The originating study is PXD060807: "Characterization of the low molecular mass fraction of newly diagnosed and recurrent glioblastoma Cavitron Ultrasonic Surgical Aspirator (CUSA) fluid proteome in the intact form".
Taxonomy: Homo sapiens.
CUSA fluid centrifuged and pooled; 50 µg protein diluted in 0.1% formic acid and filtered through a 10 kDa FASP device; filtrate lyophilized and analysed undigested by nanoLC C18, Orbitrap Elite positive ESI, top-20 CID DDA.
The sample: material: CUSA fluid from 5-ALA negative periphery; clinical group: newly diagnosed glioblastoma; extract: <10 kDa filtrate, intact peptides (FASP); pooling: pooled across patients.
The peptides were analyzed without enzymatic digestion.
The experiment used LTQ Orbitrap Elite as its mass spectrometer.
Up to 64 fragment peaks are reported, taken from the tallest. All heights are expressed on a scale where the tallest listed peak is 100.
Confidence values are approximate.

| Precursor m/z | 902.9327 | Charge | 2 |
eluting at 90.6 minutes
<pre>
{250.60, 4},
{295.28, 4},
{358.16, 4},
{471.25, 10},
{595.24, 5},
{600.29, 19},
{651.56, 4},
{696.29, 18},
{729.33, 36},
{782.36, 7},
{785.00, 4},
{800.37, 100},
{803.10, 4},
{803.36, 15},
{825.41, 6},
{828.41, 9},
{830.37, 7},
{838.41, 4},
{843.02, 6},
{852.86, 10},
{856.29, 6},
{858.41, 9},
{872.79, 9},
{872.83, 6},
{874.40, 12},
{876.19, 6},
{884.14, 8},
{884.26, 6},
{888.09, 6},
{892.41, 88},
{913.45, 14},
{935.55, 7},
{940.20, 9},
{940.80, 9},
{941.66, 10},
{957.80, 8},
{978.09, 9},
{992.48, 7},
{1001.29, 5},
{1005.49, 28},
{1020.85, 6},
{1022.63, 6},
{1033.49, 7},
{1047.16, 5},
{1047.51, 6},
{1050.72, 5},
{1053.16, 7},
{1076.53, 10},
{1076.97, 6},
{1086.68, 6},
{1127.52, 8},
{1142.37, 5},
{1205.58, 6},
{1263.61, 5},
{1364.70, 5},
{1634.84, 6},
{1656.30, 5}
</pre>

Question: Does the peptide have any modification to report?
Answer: Yes. The peptide carries the following: acetylation on the N-terminus and oxidation on M16.

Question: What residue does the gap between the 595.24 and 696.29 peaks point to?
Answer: The two peaks differ by 101.05; this matches threonine (T), residue mass 101.05.

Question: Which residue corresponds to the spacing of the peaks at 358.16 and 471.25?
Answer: A gap of 113.09 fits leucine or isoleucine (L/I), residue mass 113.08.

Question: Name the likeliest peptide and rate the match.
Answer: [Acetyl]-SVELEEALPVTTAEGM[Oxidation]A
Certainty: very strong

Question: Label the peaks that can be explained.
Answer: 595.24 -> y6; 696.29 -> y7; 892.41 -> y9; 1005.49 -> y10; 1076.53 -> y11; 1205.58 -> y12; 358.16 -> b3; 471.25 -> b4; 600.29 -> b5; 729.33 -> b6; 800.37 -> b7; 913.45 -> b8; 828.41 -> y9-64; 874.40 -> y9-18; 782.36 -> b7-18; 1364.70 -> b13-18